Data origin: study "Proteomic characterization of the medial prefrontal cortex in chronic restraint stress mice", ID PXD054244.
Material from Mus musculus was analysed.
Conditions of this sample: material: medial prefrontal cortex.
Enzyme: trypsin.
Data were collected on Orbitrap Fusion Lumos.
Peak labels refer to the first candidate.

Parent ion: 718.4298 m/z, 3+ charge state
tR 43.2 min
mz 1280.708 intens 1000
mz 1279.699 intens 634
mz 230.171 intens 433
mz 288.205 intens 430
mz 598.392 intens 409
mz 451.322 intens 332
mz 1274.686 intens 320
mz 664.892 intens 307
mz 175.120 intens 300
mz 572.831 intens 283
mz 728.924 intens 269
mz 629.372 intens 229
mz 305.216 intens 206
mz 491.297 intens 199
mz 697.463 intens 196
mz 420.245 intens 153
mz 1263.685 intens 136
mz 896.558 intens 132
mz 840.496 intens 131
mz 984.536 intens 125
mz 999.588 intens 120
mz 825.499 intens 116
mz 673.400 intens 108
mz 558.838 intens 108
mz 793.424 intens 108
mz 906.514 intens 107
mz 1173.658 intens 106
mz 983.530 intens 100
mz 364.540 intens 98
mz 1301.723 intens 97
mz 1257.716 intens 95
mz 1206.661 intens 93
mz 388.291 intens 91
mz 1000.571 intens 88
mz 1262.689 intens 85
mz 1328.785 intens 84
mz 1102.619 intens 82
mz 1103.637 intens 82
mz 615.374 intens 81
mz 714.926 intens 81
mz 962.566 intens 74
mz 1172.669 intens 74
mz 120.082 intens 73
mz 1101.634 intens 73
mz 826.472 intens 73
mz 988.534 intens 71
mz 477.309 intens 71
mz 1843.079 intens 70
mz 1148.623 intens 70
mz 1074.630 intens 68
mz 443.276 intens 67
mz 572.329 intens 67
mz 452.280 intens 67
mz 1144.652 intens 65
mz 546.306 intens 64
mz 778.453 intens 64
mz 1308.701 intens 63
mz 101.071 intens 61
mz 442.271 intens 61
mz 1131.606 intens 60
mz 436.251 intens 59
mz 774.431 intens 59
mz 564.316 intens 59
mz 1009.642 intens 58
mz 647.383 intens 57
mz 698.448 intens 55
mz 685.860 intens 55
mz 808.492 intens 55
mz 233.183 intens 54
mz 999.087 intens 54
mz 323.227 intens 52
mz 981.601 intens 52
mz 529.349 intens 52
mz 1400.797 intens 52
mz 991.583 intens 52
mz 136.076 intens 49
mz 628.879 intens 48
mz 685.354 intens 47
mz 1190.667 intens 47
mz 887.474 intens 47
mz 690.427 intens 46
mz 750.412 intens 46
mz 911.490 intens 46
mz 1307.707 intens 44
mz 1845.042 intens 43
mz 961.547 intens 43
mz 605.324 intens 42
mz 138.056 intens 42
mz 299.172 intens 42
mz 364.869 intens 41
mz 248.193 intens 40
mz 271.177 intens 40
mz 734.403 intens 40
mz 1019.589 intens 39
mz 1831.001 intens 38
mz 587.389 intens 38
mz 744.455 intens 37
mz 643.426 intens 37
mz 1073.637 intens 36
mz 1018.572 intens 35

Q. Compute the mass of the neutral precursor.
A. Take the m/z, subtract 1.00728, multiply what remains by 3, and you get 2152.268 Da.

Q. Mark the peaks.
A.
y2+	598.392
y1+	451.322
b6++	664.892
b4++	572.831
b7++	728.924
b5++	629.372
whole tag	305.216
b3++	491.297
y3+	697.463
b1+	420.245
y5+	896.558
y8+	1301.723
b5+	1257.716
b6+	1328.785
immonium F	120.082
b4+	1144.652
b8++	778.453
immonium Q	101.071
b4-NH3++	564.316
y6+	1009.642
y4-NH3+	808.492
b3+	981.601
immonium Y	136.076
int. AQV	299.172

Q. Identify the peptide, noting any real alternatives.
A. {"(+304.21)-DK(+304.21)EYLAQVFK(+304.21)": "90%"}

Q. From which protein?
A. ATP synthase subunit s, mitochondrial (Dmac2l, Q9CRA7), residues 178 to 187.

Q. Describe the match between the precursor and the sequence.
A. A theoretical m/z of 718.4311 puts the error at -1.8 ppm.

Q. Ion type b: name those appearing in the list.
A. b1, b3, b4, b5, b6, b7 and b8.

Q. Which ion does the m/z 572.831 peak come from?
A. Assignment for m/z 572.831: b4++, i.e. the first 4 residues (DKEY), charge 2+.